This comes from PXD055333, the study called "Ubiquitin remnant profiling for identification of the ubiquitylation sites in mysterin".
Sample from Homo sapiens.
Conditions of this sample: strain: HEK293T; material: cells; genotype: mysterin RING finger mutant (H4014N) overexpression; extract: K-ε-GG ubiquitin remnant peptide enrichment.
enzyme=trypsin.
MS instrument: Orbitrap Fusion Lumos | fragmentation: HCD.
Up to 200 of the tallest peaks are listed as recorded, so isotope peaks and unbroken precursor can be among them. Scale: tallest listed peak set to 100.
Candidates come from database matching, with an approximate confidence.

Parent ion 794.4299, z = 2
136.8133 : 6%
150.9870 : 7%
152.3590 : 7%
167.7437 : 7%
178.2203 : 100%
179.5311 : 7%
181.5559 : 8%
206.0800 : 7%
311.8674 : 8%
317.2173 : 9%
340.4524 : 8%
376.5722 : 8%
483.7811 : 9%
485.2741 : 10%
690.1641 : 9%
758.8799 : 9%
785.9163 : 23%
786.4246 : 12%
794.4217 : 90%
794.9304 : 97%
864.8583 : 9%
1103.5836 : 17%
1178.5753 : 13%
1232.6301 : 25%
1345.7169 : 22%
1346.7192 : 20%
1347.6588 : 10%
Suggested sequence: NKLENK[+114.0429]MEGIGLK
Estimated confidence: probable
Other contenders: -
Monoisotopic mass: 1586.8450 Da
Matched intensity: 25%
Backbone bonds with an ion: 4 of 12
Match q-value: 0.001
Protein: PRA1 family protein 3 (ARL6IP5, O75915)
Location: 146-158
Precursor neutral mass: 1586.845 Da
Order taken from the database: N1-K2, N5-I10, G11-K13
Fragment ions: 317.2173 y3, 1103.5836 y9, 1232.6301 y10, 1345.7169 y11, 485.2741 b4, 785.9163 precursor-NH3^2+, 786.4246 precursor-NH3^2+ M+1, 1346.7192 y11 M+1